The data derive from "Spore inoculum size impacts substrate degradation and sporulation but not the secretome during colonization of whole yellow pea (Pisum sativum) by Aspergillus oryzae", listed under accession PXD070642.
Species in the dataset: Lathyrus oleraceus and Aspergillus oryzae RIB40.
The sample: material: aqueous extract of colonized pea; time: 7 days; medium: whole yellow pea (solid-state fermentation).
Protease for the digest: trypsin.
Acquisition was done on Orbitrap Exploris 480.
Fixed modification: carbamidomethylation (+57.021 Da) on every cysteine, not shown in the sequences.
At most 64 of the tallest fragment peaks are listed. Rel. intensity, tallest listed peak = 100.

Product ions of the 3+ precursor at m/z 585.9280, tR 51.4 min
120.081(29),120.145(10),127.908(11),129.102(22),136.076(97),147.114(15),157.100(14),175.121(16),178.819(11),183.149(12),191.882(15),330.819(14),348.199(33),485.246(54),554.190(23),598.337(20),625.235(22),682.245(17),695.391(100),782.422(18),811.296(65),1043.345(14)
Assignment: DDGHEAGEYSPIFYR
Chance of being right: 0.99
Modified residues: none
Chemical formula: C78H106N20O27
Mass error: +4.9 ppm
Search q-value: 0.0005
Protein's organism: Aspergillus oryzae
Order not fixed by the main ion series: D1-E5, A6-G7, I12-Y14
Assigned peaks: 175.121 is y1+, 598.337 is y4+, 695.391 is y5+, 348.199 is y5++, 782.422 is y6+, 554.190 is b5+, 682.245 is b7+, 811.296 is b8+, 120.081 is imm F, 136.076 is imm Y